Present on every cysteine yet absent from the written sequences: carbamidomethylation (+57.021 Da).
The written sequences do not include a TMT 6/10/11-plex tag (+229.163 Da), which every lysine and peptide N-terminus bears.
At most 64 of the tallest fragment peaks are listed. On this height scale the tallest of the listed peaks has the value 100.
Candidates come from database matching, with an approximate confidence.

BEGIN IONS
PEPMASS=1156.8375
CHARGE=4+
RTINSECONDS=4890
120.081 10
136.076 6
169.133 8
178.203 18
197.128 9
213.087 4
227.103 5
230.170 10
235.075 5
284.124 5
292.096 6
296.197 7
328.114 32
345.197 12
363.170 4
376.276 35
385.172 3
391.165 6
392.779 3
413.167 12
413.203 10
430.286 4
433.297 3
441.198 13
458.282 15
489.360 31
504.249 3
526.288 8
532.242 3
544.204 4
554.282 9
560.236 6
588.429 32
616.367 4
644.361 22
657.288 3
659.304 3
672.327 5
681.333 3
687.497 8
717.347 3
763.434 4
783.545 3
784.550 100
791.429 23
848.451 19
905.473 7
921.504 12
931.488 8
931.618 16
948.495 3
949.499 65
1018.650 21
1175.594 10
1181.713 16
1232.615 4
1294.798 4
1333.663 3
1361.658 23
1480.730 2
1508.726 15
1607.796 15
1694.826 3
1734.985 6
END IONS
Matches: {"DIWFGTPEGEFVSM(ox)GVISDGNSYGVPDDLLYSFPVVIK": 0.99}
PTMs: oxidation on M14
Error: +0.7 ppm
Intensity explained: 90%
Backbone bonds with an ion: 22 of 37
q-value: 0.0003
Organism: Mus musculus
Order not fixed by the main ion series: P7-E8, M14-V25, P26-L29
Peaks accounted for: 120.081 (F immonium), 136.076 (Y immonium), 169.133 (int VP-CO), 197.128 (int VP), 213.087 (int PD), 227.103 (int PE), 230.170 (cleaved tag), 235.075 (int SM(ox)), 284.124 (int PEG), 292.096 (int SM(ox)G), 296.197 (int PVV), 328.114 (int PDD), 345.197 (b1), 376.276 (y1), 385.172 (int GTPE), 391.165 (int VSM(ox)G), 392.779 (y5(2+)), 413.167 (int PEGE), 430.286 (a2), 441.198 (int PDDL), 458.282 (b2), 489.360 (y2), 554.282 (int PDDLL), 560.236 (int PEGEF), 588.429 (y3), 616.367 (a3), 644.361 (b3), 659.304 (int PEGEFV), 687.497 (y4), 717.347 (int PDDLLY), 763.434 (a4), 784.550 (y5), 791.429 (b4), 848.451 (b5), 921.504 (a6), 931.488 (b6-H2O), 931.618 (y6), 949.499 (b6), 1018.650 (y7), 1175.594 (b8), 1181.713 (y8), 1232.615 (b9), 1294.798 (y9), 1333.663 (a10), 1361.658 (b10), 1480.730 (a11), 1508.726 (b11), 1607.796 (b12), 1694.826 (b13), 1734.985 (y13)

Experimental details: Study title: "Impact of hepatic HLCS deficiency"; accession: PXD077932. The analysed material came from Mus musculus. Recorded for this sample: run type: fraction series; material: liver; genotype: Hlcs floxed; time: 24 h fasted; tmt mix: eGFP-injected control and iCre-injected Hlcs liver knockout; fraction: 9. Digestion protease: trypsin. Mass spectrometer: Orbitrap Fusion Lumos. Fragmentation method: HCD.